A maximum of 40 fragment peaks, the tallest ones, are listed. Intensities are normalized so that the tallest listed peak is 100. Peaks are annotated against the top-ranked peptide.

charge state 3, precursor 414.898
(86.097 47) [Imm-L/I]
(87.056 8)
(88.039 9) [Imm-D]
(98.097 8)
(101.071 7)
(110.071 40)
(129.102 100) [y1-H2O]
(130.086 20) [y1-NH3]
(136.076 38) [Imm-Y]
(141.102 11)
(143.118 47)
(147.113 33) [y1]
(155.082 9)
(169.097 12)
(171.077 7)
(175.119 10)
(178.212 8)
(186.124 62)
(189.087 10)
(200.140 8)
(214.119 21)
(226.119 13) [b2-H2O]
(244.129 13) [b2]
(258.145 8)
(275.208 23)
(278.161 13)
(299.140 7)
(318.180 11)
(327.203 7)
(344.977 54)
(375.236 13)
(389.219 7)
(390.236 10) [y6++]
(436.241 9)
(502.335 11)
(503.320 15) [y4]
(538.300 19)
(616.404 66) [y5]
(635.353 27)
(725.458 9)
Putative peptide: KN[Deamidated]YGYLKIDK
Certainty: 85%
Next best: KNYGYLKIDK with an M+1 precursor 10%
Either deamidation, or the instrument picked a heavier isotope.
Bonds covered: 5 of 9
Measured neutral mass: 1241.672 Da
Stretches of unproven order: K1-N2, Y3-G4, K7-D9

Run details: organism=Borreliella burgdorferi. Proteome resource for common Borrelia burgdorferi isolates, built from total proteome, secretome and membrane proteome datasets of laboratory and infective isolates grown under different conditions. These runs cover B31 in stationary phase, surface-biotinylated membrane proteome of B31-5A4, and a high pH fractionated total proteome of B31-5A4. Recorded for this sample: run type: fraction series; strain: B31-5A4; extract: total proteome, high pH reversed-phase fractionation; fraction: fraction 14.